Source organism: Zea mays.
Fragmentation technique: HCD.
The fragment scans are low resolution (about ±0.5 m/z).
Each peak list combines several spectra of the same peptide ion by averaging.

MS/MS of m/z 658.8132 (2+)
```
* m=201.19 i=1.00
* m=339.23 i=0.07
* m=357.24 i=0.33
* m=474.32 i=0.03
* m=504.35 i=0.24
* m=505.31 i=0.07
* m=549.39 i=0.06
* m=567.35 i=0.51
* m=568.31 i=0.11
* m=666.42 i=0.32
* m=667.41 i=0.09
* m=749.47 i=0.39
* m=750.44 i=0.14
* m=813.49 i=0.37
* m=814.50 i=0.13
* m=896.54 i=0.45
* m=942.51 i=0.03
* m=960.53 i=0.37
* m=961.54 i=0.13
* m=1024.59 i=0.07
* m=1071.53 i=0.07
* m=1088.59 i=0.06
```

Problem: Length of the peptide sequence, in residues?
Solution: Length: 11 residues.

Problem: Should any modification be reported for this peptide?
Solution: Yes. The peptide carries the following: oxidation on M10.

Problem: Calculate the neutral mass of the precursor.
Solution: Subtract 1.00728 from the m/z and multiply the result by 2: 1315.612 Da.

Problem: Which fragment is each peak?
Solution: 201.19 a2 | 339.23 b3-H2O | 357.24 b3 | 504.35 b4 | 505.31 b4 M+1 | 549.39 y5-H2O | 567.35 y5 | 568.31 y5 M+1 | 666.42 y6 | 667.41 y6 M+1 | 813.49 y7 | 814.50 y7 M+1 | 942.51 y8-H2O | 960.53 y8 | 961.54 y8 M+1 | 1071.53 y9-NH3 | 1088.59 y9

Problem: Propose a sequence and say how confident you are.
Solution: DLQFFVGESM[Oxidation]K, 0.99

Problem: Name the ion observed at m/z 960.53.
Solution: The peak at m/z 960.53 is assigned to y8, which represents the last 8 residues (FFVGESMK), charge 1+.

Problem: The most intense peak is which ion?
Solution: Ion: a2. m/z: 201.19. Corresponds to the first 2 residues (DL), charge 1+, minus CO.